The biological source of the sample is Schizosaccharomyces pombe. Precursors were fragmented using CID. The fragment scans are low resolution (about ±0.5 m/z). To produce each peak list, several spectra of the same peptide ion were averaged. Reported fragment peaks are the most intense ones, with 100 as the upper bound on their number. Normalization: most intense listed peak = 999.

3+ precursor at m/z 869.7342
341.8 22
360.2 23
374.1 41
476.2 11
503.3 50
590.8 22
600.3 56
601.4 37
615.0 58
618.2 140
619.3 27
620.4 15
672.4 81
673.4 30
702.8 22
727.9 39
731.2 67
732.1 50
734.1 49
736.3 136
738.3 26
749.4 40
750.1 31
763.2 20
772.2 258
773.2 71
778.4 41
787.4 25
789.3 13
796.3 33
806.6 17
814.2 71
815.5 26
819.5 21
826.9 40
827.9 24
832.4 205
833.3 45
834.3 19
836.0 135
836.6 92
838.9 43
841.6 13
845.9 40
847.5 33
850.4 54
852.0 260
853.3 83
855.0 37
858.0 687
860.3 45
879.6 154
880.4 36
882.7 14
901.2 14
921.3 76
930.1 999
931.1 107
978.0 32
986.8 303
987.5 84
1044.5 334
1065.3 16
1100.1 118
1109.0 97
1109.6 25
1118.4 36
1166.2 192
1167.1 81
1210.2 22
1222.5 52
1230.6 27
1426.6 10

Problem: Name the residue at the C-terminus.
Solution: Lysine, written K.

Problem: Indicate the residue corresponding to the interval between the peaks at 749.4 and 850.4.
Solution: Gap: 101.0 | Match: threonine (T) | Residue mass: 101.0

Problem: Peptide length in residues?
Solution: The peptide is 22 residues long.

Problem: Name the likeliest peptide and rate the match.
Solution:
1. EFDEDLTSQAQDTEM(ox)LHNNLLK [99%]

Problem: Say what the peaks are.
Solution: y6+ (738.3), y11++ (672.4), y12++ (736.3), y13++ (772.2), y14++ (836.0), y15++ (879.6), y16++ (930.1), y17++ (986.8), y18++ (1044.5), y20++ (1166.2), b6+ (749.4), b7+ (850.4), b3-H2O+ (374.1), b5-H2O+ (618.2), b6-H2O+ (731.2), b7-H2O+ (832.4), y19++ or b19-H2O++ (1109.0), b5-H2O+ 13C (619.3), b7-H2O+ 13C (833.3)